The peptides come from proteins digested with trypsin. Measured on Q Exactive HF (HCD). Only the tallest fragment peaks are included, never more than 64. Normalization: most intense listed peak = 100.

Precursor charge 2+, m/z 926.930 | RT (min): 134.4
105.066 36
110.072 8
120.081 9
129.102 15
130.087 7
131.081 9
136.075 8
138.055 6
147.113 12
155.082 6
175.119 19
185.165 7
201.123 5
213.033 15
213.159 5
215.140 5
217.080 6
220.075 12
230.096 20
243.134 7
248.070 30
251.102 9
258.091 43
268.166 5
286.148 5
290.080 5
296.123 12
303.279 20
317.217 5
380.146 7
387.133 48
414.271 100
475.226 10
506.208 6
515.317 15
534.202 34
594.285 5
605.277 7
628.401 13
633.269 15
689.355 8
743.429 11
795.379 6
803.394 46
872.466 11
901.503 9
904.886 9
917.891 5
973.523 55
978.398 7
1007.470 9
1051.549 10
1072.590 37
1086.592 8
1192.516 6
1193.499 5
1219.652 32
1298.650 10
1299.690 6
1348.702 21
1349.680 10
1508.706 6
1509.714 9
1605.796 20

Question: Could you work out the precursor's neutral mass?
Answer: The expression (m/z − 1.00728) × 2 evaluates to 1851.845 Da.

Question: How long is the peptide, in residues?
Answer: 16 residues long.

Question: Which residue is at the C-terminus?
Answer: Lysine (K)

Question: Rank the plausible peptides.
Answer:
#1 SC[Carbamidomethyl]PC[Carbamidomethyl]EFVTEDLTPGLK: 0.99

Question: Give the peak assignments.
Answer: 120.081 = F immonium; 129.102 = y1-H2O; 130.087 = y1-NH3; 147.113 = y1; 155.082 = internal PG; 201.123 = internal VT; 215.140 = internal LT; 220.075 = a2; 230.096 = internal C[Carbamidomethyl]P-CO; 248.070 = b2; 258.091 = internal C[Carbamidomethyl]P; 268.166 = internal PGL; 290.080 = internal C[Carbamidomethyl]E; 317.217 = y3; 387.133 = internal PC[Carbamidomethyl]E; 414.271 = y4; 515.317 = y5; 534.202 = internal PC[Carbamidomethyl]EF; 628.401 = y6; 633.269 = internal PC[Carbamidomethyl]EFV; 743.429 = y7; 803.394 = y14++; 872.466 = y8; 973.523 = y9; 1072.590 = y10; 1219.652 = y11; 1348.702 = y12; 1605.796 = y14

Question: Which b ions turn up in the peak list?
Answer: b2.

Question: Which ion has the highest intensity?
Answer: The peak at m/z 414.271 is assigned to y4, which represents the last 4 residues (PGLK), charge 1+.

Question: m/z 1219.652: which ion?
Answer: That's y11 at m/z 1219.652, in other words the last 11 residues (FVTEDLTPGLK), charge 1+.

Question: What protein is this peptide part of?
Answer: Potassium voltage-gated channel subfamily KQT member 2 (KCNQ2, O43526), residues 522 to 537.